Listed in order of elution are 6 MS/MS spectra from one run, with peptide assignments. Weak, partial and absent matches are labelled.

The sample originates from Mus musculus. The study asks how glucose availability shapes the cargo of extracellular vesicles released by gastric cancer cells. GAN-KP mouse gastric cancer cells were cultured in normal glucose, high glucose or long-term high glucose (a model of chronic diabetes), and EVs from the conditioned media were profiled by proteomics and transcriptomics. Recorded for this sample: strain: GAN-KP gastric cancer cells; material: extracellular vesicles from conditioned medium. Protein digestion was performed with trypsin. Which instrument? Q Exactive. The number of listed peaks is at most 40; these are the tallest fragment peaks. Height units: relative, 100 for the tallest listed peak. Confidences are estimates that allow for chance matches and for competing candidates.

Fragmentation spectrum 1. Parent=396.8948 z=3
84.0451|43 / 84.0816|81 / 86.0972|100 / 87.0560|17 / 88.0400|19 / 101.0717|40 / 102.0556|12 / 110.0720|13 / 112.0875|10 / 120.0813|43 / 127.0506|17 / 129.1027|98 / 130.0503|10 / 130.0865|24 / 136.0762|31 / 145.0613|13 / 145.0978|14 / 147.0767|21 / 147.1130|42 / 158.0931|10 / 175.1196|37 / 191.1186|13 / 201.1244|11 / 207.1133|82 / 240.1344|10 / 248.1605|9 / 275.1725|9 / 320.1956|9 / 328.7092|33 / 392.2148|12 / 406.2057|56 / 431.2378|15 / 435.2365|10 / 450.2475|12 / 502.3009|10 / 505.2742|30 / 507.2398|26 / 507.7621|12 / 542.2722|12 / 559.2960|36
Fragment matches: 84.0451 -> Imm-E-H2O, 84.0816 -> Imm-K-NH3, 86.0972 -> Imm-L/I, 101.0717 -> Imm-Q, 102.0556 -> Imm-E, 112.0875 -> Imm-R-NH3, 129.1027 -> b2++, 158.0931 -> y1-NH3, 175.1196 -> y1, 406.2057 -> y4, 505.2742 -> y5
Best match: KKQEGIVGSSR
Match probability: 90%

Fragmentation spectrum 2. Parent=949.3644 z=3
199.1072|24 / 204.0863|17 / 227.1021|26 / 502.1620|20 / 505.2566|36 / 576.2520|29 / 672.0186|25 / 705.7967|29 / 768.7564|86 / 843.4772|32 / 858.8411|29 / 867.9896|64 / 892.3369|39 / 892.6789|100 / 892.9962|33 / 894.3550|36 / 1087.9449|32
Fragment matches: 505.2566 -> y4, 576.2520 -> y9++, 705.7967 -> y12++, 892.3369 -> y23+++, 892.6789 -> y23+++ iso1, 894.3550 -> y7
Best match: GNPEC[Carbamidomethyl]DGKTDC[Carbamidomethyl]SDGSDEKNC[Carbamidomethyl]DC[Carbamidomethyl]GLR
Match probability: 60%
Lower-ranked matches: other 40%

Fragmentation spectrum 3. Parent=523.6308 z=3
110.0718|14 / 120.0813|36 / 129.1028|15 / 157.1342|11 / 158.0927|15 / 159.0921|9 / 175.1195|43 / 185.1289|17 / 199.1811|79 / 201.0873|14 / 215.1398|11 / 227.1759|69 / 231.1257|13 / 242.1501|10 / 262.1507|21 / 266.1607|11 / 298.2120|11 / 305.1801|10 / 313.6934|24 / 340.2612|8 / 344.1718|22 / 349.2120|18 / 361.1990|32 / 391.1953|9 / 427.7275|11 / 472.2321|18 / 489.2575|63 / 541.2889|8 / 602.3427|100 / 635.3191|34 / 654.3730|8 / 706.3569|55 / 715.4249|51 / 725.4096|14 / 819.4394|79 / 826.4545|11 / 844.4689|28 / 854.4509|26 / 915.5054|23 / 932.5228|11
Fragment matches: 110.0718 -> Imm-H, 120.0813 -> Imm-F, 157.1342 -> int(LA-CO), 158.0927 -> y1-NH3, 159.0921 -> Imm-W, 175.1195 -> y1, 185.1289 -> int(LA), 199.1811 -> int(IL-CO), 201.0873 -> int(AE), 227.1759 -> int(IL), 242.1501 -> int(LQ), 266.1607 -> b2, 344.1718 -> y2-NH3, 361.1990 -> y2, 427.7275 -> b7++, 472.2321 -> y3-NH3, 489.2575 -> y3, 541.2889 -> b4, 602.3427 -> y4, 654.3730 -> b5, 715.4249 -> y5, 725.4096 -> b6, 826.4545 -> y6-H2O, 844.4689 -> y6, 854.4509 -> b7, 915.5054 -> y7
Best match: KHQFLAEILQWR
Match probability: 99%

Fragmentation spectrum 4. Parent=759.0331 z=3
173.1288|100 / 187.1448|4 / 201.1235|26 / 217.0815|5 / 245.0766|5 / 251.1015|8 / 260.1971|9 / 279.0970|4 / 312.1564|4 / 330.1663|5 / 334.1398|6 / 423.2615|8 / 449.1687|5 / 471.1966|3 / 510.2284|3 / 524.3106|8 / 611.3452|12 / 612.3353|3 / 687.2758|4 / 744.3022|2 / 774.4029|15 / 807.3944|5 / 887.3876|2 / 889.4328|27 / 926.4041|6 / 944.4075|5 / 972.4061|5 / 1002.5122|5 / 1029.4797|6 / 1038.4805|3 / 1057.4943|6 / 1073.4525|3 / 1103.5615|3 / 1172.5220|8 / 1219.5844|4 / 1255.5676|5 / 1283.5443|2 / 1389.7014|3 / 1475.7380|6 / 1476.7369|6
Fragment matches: 173.1288 -> a2, 201.1235 -> b2, 217.0815 -> int(DT), 245.0766 -> int(ED), 251.1015 -> int(YS), 260.1971 -> y2, 279.0970 -> int(DY), 312.1564 -> b3-H2O, 330.1663 -> b3, 334.1398 -> int(DFA), 423.2615 -> y3, 471.1966 -> int(DFAH), 524.3106 -> y4, 611.3452 -> y5, 774.4029 -> y6, 887.3876 -> b8, 889.4328 -> y7, 926.4041 -> b9-H2O, 944.4075 -> b9, 1002.5122 -> y8, 1029.4797 -> y18-NH3++, 1057.4943 -> b10, 1103.5615 -> y9, 1172.5220 -> b11, 1255.5676 -> b12-H2O, 1475.7380 -> y13, 1476.7369 -> y13 iso1
Best match: SLEDFAHSGIDTIDYSTYLK
Match probability: 99%

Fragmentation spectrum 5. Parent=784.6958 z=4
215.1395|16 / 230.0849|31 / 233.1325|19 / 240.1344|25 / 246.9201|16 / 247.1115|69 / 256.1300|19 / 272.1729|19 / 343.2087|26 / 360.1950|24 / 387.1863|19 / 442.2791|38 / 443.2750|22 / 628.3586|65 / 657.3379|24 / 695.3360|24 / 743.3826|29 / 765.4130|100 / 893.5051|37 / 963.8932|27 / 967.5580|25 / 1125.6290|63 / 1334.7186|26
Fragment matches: 247.1115 -> b2, 360.1950 -> b3, 963.8932 -> y26+++, 967.5580 -> y8, 1125.6290 -> y10
Best match: VM[Oxidation]LVNSMNTVKELLPVLISAMKIFVTTK
Match probability: 60%
Lower-ranked matches: other 40%

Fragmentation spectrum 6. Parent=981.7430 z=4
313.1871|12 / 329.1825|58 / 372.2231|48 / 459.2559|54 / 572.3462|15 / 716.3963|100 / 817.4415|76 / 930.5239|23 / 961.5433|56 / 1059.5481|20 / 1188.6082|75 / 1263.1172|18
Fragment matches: 329.1825 -> b3, 372.2231 -> y4, 459.2559 -> y5, 572.3462 -> y6, 716.3963 -> y8, 817.4415 -> y9, 930.5239 -> y10, 1188.6082 -> y12
Best match: TNIYLDEEGHQKDPDIGDLLEQLVEEITGSLSGPAK
Match probability: 90%